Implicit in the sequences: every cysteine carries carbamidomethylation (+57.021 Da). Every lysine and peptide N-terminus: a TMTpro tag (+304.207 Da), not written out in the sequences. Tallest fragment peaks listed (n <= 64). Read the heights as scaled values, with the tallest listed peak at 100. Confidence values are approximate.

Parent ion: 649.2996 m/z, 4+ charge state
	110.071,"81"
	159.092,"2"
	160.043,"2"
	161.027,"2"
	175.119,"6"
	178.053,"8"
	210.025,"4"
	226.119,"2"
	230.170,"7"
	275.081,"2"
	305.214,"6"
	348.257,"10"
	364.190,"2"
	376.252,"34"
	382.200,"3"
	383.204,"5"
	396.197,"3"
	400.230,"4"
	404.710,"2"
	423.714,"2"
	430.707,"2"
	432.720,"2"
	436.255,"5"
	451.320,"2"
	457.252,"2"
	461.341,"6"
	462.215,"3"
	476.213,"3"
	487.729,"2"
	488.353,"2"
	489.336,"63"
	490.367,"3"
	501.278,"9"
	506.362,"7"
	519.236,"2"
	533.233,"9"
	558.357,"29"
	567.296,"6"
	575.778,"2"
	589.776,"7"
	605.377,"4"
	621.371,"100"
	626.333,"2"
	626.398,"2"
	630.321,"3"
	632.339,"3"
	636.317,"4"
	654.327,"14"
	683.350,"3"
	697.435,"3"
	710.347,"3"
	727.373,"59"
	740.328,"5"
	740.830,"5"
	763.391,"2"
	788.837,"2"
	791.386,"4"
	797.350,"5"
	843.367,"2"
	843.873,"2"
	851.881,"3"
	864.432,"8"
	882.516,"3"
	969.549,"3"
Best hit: MMSHCNLWDNHHPETPQR
How sure: very strong, 99%
Modified residues: only the fixed ones | Monoisotopic mass: 2593.1698 Da | Explained intensity: 46% | Cleavages seen: 15 of 17 | From protein: Protein deacetylase HDAC6 (Hdac6, Q9Z2V5) | Organism: Mus musculus
Peak identities: y_1 175.119, y_3 400.230, y_4 501.278, y_5 630.321, y_6 727.373, y_6(2+) 364.190, y_7 864.432, y_7(2+) 432.720, b_1 436.255, b_2 567.296, b_3 654.327, b_4 791.386, b_4(2+) 396.197, b_5(2+) 476.213, b_6(2+) 533.233, b_7(2+) 589.776, b_9(2+) 740.328, b_10(2+) 797.350, y_3-NH3 383.204, y_6-NH3 710.347, y_7-H2O(2+) 423.714, b_3-H2O 636.317, b_10-NH3(2+) 788.837, a_3 626.333, a_4 763.391, internal PQ 226.119, internal CN 275.081, imm. H 110.071, imm. W 159.092, tag ion 305.214, b_9(2+) 13C 740.830

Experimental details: Species in the dataset: Acyrthosiphon pisum and Mus musculus. Carbonate membrane enrichment, NEM blocking of free cysteines, Lys-C/trypsin digestion, TMTpro labelling, SDC acid precipitation, DTT de-palmitoylation and iodoacetamide alkylation, high-pH RP fractionation into 20 fractions; nanoLC C18, Orbitrap Exploris 480, HCD. Sample conditions: material: tissue membrane protein fraction (pooled TMT mix of six tissues); tmt channels: kidney, heart, brain, liver, brown adipose tissue, white adipose tissue (2 replicates each), tissue mixture; extract: SDC-ACE enriched de-palmitoylated peptides; method: TMTpro labelling, high pH RP fractionation, Orbitrap Exploris 480, HCD; fraction: high pH fraction 04. The proteins underwent trypsin digestion. Fragmentation type: HCD.